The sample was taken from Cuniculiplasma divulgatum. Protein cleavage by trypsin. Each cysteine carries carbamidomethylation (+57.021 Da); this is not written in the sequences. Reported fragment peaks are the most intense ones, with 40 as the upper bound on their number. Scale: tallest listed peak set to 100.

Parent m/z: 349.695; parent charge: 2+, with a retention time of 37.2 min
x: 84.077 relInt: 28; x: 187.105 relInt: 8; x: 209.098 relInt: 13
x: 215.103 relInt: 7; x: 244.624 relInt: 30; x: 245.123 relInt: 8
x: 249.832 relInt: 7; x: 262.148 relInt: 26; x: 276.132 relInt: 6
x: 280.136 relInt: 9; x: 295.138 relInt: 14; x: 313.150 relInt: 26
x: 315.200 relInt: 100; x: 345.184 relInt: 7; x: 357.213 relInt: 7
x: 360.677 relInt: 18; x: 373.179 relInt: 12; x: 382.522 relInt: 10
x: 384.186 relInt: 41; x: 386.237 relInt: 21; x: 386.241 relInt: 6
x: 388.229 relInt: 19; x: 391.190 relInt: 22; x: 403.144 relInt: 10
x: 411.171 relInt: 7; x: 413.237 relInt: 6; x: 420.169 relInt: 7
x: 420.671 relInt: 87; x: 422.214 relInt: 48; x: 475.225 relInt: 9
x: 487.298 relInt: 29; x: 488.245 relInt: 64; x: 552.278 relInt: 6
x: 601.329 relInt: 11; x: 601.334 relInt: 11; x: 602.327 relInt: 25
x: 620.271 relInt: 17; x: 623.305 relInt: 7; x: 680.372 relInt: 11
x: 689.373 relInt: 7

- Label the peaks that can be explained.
  315.200 = y3 +PAK, 386.241 = y4 +A, 601.329 = y6 +SQ, 313.150 = b3 +PSQ, 384.186 = b4 +A, 552.278 = b6 +PA, 295.138 = b3-H2O

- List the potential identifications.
  PSQAPAK
Certainty: 85%

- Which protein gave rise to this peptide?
  Large ribosomal subunit protein P1 (rpl12, A0A1N5SIB9), residues 66 to 72.

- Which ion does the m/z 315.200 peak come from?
  m/z 315.200 is labelled y3, which refers to the last 3 residues (PAK), charge 1+.

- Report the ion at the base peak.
  The peak at m/z 315.200 is assigned to y3, which represents the last 3 residues (PAK), charge 1+.

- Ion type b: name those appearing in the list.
  b3, b4 and b6.